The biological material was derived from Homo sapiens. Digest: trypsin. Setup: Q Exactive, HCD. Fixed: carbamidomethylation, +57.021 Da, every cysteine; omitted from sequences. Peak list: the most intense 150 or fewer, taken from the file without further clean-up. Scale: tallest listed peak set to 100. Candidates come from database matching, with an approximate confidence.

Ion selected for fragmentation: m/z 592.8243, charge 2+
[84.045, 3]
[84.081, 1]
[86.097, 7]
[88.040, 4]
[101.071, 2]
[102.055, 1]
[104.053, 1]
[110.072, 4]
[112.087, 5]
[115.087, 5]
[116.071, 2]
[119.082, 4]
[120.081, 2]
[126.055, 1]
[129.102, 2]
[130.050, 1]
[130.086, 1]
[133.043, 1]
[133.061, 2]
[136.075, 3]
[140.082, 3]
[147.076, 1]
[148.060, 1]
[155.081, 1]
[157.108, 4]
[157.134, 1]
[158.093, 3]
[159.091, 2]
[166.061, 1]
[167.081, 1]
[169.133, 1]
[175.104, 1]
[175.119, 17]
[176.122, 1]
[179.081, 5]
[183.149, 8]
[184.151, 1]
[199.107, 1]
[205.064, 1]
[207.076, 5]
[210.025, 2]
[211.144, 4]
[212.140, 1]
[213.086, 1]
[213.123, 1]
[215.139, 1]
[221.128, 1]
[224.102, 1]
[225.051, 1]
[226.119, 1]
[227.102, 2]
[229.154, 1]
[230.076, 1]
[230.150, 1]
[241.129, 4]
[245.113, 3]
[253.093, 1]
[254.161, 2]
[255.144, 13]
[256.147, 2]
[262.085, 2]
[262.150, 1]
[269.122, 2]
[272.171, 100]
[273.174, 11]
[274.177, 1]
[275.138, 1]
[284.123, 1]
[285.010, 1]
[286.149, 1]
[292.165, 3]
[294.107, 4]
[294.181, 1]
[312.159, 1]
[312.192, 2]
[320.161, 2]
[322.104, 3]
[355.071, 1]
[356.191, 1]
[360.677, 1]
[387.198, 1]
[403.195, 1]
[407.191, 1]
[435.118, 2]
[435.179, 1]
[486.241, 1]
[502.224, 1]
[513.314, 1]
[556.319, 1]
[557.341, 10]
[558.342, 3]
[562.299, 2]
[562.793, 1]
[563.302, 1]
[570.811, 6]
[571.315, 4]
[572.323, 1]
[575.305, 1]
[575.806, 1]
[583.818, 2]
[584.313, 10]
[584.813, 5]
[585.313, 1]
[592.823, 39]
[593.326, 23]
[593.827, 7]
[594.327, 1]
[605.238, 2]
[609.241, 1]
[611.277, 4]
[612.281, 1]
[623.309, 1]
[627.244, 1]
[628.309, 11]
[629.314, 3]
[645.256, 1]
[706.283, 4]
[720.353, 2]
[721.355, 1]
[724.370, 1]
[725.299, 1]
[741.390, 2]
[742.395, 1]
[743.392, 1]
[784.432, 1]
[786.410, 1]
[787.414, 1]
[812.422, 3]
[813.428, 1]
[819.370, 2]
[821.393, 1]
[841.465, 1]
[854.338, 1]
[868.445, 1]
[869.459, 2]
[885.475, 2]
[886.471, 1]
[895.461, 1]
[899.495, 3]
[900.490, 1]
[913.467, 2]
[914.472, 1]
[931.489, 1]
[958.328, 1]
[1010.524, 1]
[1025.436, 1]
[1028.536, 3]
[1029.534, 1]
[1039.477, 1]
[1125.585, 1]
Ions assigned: y1 (175.119); y2 (272.171); y5 (557.341); y8 (786.410); y9 (899.495); y10 (1028.536); b2 (286.149); b6 (628.309); b7 (741.390); b8 (812.422); b9 (913.467); b10 (1010.524); y1-H2O (157.108); y1-NH3 (158.093); y2-H2O (254.161); y2-NH3 (255.144); y3-NH3 (356.191); b2-NH3 (269.122); b6-NH3 (611.277); b7-NH3 (724.370); b9-H2O (895.461); a8 (784.432); a9 (885.475); parent-H2O++ (583.818); parent-NH3++ (584.313); parent++ (592.823); int. TP (199.107); int. GGD (230.076); immonium E-H2O (84.045); immonium L/I (86.097); immonium D (88.040); immonium E (102.055); immonium R-NH3 (112.087); y1 13C (176.122); y2-NH3 13C (256.147); y2 13C (273.174); y2 13C2 (274.177); y5 13C (558.342); parent-NH3++ 13C (584.813); parent-NH3++ 13C2 (585.313); parent++ 13C (593.326); parent++ 13C2 (593.827); parent++ 13C3 (594.327); b6-NH3 13C (612.281); b6 13C (629.314); b7 13C (742.395); b7 13C2 (743.392); y8 13C (787.414); b8 13C (813.428); a9 13C (886.471); b9 13C (914.472); y10 13C (1029.534)
Candidates:
* RELGGDLATPR (confidence 99%)
PTMs: none
Mass error: +2.6 ppm
Explained intensity: 69%
Bonds covered: 8 of 10
Protein match: Endosialin (CD248, Q9HCU0)
Location: 52-62
Measured neutral mass: 1183.634 Da